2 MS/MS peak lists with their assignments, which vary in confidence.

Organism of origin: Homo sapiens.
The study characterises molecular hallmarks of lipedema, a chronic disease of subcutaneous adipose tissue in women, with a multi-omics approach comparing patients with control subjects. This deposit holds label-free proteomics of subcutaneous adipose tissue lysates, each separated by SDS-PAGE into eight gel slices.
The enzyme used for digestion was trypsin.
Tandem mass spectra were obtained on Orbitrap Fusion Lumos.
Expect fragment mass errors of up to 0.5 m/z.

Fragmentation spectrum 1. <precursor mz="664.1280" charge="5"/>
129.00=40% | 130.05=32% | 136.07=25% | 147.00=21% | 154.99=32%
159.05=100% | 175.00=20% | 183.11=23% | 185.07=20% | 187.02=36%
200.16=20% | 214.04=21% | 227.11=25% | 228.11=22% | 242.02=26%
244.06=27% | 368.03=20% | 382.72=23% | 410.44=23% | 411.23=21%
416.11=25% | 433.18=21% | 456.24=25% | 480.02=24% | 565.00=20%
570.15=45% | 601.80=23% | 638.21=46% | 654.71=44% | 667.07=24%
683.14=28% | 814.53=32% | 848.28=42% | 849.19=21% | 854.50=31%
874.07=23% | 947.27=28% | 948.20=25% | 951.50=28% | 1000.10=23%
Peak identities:
mz,ion
129.00,y1-H2O
136.07,Imm-Y
147.00,y1
159.05,Imm-W
187.02,a2
368.03,b7++
433.18,y4
480.02,b4
570.15,y5
638.21,b6
683.14,y6
814.53,y14++
848.28,b8
849.19,b8 isotope
874.07,b17++
947.27,b9
Best candidate: VDHQTGPIVWGEPGTN[Deamidated]GQHAFYQLIHQGTK (prob. 85%)
Error: -0.8 ppm
Stretches of unproven order: V1-Q4, T5-G6, W10-N16, Q18-L24, Q27-T29

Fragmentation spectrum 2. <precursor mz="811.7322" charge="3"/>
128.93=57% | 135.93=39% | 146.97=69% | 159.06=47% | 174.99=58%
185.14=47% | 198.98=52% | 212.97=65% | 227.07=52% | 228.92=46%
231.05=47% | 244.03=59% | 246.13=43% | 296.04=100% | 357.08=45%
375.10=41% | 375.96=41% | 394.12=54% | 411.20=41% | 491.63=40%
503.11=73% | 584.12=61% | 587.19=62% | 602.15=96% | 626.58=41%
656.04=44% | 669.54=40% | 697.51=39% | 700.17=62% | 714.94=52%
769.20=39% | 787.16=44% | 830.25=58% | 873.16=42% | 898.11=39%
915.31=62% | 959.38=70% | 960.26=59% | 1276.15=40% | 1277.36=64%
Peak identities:
mz,ion
174.99,y1
246.13,y2
375.10,y3
394.12,b7++
503.11,y4
587.19,b5
602.15,y5
700.17,b6
787.16,b7
830.25,y7
915.31,b8
959.38,y8
Best candidate: KLETDISQIQ[Deamidated]GEMEDIVQEAR (prob. 70%) or KLETDISQ[Deamidated]IQGEMEDIVQEAR (prob. 10%)
The doubt is over which residue is modified.